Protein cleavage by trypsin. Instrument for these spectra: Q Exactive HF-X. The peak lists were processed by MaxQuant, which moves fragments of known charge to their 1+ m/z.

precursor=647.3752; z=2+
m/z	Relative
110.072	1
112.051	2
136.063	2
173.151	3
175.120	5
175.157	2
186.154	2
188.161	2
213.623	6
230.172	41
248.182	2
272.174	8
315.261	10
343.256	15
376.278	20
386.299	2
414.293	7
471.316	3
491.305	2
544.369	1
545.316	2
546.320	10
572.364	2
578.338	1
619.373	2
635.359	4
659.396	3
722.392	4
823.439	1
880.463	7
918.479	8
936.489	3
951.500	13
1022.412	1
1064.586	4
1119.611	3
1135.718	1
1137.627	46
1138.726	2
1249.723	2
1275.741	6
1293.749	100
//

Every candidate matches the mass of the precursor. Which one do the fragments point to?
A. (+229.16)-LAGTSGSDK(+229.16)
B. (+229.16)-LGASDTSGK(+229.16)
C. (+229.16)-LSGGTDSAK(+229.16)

Choice A, (+229.16)-LAGTSGSDK(+229.16).

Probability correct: 0.99
Peak annotations:
ion	m/z
intact tag	230.172
a1	315.261
b1	343.256
y1	376.278
a2	386.299
b2	414.293
b3	471.316
y2	491.305
a4	544.369
b4	572.364
y3	578.338
y4	635.359
b5	659.396
y5	722.392
y6	823.439
y7	880.463
b8	918.479
y8	951.500
prec	1293.749